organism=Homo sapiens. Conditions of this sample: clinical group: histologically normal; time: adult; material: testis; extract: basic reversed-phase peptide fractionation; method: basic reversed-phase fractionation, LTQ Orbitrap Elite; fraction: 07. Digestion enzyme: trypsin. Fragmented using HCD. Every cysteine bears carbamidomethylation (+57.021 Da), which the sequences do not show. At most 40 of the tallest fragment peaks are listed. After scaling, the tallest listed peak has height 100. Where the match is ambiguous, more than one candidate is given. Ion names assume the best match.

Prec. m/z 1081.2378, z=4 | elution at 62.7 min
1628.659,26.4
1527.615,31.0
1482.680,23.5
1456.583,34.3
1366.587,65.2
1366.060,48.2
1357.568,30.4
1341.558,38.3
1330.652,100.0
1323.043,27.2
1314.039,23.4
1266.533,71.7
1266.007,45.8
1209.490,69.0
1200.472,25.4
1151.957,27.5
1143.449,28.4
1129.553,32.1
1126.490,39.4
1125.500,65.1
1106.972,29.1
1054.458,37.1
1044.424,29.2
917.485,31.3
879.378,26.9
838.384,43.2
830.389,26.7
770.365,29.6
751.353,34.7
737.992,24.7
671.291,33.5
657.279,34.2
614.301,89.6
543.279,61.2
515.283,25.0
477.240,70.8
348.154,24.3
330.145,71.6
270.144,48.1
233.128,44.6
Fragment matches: 477.24 y4, 614.30 y5, 751.35 y6, 838.38 y7, 1054.46 y9, 1125.50 y10, 1341.56 y12, 671.29 y12++, 1456.58 y13, 1527.62 y14, 1628.66 y15, 1044.42 y19++, 1151.96 y21++, 1209.49 y22++, 1266.01 y23++, 1366.06 y25++, 917.49 b9, 1129.55 b11, 1330.65 b13, 1143.45 y21-NH3++, 1200.47 y22-H2O++, 1314.04 y24-NH3++, 1357.57 y25-NH3++, 270.14 b3-H2O, 543.28 b6-H2O, 830.39 b16-H2O++, 330.15 internal PYS-H2O, 348.15 internal PYS
Best match: SSISSVLKDPDSNPYSLLDNTESDQTADTDASESHHSTNR at M+1
Estimated confidence: fairly confident
Mods: none
Monoisotopic mass: 4319.9174 Da
Share of listed intensity explained: 74%
Backbone bonds with an ion: 18 of 39
From protein: RNA-binding protein FXR1 (FXR1, P51114)
Protein's organism: Homo sapiens
Residues whose order the peaks leave open: S1-D9, P10-D11, S12-N13, P14-Y15, S16-L17, N20-T21, E22-Q25, T29-D30, S32-E33, S37-R40